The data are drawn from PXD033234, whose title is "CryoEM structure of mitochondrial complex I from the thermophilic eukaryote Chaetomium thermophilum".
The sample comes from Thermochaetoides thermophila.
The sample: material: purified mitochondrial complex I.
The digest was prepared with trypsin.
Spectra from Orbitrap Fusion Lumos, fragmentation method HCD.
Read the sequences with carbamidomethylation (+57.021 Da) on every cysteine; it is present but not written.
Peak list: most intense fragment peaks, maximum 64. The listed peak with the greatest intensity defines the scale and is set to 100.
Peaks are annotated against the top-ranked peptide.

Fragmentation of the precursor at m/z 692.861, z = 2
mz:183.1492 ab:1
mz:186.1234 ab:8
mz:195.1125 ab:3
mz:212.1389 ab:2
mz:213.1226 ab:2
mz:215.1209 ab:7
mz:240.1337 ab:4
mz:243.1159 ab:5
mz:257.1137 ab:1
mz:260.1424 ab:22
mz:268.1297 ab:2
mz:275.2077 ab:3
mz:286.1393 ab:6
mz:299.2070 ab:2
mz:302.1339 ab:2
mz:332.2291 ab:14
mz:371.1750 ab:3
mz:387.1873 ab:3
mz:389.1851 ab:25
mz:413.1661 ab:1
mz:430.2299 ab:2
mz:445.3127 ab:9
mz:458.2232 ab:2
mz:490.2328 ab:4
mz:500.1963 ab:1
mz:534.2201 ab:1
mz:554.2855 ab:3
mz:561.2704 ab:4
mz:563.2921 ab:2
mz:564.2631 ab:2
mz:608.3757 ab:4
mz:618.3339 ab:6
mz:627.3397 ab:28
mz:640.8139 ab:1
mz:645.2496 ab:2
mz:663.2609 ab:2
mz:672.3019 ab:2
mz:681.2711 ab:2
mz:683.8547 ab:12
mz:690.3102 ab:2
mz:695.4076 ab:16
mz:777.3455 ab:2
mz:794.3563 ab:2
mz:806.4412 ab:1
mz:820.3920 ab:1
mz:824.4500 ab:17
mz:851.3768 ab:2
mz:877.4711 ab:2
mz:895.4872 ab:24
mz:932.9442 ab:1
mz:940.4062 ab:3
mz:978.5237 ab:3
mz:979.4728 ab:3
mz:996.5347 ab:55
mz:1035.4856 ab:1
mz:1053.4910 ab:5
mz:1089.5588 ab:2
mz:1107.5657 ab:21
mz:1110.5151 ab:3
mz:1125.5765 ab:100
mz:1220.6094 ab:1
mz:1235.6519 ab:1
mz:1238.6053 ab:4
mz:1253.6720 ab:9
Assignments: y2 (275.2077) | y3 (332.2291) | y4 (445.3127) | y5 (608.3757) | y6 (695.4076) | y7 (824.4500) | y8 (895.4872) | y9 (996.5347) | y10 (1125.5765) | y10++ (563.2921) | y11 (1253.6720) | y11++ (627.3397) | b2 (260.1424) | b3 (389.1851) | b4 (490.2328) | b5 (561.2704) | b6 (690.3102) | b7 (777.3455) | b8 (940.4062) | b9 (1053.4910) | b10 (1110.5151) | b11 (1238.6053) | y7-H2O (806.4412) | y8-H2O (877.4711) | y9-H2O (978.5237) | y10-H2O (1107.5657) | y10-H2O++ (554.2855) | y11-H2O (1235.6519) | y11-H2O++ (618.3339) | b2-NH3 (243.1159) | b3-H2O (371.1750) | b6-H2O (672.3019) | b9-H2O (1035.4856) | p-H2O++ (683.8547) | int GK (186.1234) | int LGK (299.2070) | int ETA (302.1339) | int KETA (430.2299)
Peptide: MKETAESYLGKK
Estimated probability: 0.99
Elemental formula: C60H101N15O20S
Source protein: Endoplasmic reticulum chaperone BiP (CTHT_0044200, G0S916)
Taxon: Chaetomium thermophilum
Measured neutral mass: 1383.707 Da
Residues the ladder does not order: none